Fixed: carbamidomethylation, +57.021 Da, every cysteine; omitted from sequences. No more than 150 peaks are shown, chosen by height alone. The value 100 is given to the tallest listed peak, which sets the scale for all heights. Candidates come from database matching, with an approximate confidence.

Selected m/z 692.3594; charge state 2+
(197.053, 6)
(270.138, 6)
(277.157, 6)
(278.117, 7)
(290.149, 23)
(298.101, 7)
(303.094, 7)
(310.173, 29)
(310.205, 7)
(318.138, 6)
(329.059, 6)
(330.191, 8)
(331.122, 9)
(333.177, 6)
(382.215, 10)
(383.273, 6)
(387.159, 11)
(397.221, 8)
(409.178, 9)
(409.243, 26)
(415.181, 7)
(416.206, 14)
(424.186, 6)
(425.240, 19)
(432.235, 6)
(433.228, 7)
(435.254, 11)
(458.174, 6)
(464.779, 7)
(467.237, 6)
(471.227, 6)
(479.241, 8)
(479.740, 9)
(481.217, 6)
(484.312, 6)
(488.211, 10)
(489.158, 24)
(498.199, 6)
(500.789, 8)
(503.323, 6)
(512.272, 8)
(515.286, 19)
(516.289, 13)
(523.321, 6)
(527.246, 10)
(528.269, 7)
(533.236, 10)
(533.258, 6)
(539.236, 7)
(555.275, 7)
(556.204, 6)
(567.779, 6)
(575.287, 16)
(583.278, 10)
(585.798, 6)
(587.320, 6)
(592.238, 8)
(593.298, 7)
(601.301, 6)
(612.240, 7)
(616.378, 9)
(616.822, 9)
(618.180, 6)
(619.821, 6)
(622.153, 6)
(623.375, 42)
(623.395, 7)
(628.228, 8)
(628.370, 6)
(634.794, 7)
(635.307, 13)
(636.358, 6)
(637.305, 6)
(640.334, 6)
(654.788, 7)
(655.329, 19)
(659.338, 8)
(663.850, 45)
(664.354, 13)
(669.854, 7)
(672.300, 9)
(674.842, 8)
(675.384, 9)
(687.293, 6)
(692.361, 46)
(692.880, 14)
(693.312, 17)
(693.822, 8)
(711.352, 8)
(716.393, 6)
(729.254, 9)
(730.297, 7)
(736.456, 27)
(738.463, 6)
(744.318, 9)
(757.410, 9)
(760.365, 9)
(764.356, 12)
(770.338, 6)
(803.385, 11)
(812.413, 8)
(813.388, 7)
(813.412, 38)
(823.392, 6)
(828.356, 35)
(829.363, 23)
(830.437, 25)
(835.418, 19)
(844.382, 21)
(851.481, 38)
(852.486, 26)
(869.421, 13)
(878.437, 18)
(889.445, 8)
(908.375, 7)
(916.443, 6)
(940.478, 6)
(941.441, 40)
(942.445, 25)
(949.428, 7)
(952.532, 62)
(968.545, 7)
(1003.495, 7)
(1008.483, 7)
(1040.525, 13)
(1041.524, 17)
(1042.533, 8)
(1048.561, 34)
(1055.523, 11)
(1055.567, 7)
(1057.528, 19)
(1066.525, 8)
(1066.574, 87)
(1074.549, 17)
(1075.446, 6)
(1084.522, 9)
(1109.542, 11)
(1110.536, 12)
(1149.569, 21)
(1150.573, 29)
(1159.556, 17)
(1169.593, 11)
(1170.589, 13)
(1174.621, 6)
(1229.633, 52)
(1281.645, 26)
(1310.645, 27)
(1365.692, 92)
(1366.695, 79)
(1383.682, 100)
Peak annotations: 310.173: y2, 409.243: y3, 623.375: y5, 736.456: y6, 851.481: y7, 952.532: y8, 1066.574: y9, 1229.633: y10, 663.850: y11(2+), 318.138: b3, 533.236: b5, 1074.549: b10, 1048.561: y9-18, 655.329: y11-17(2+), 744.318: b7-17, 844.382: b8-18, 1057.528: b10-17, 290.149: a3, 692.361: parent(2+), 331.122: int. NTD, 664.354: y11(2+) isotope, 852.486: y7 isotope
Sequence: GPYNTDITLVYK (99%)
Calculated monoisotopic mass: 1382.7082 Da
Bond coverage: 9 of 11
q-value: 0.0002
Source protein: Complement C1q-like protein 2 (LOC106609709, A0A1S3SII9)
Observed mass: 1382.704 Da
Residues whose order the peaks leave open: T8-L9, Y11-K12

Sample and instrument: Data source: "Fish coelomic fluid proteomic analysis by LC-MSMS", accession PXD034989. Proteins were cut into peptides with trypsin. Measured on timsTOF Pro.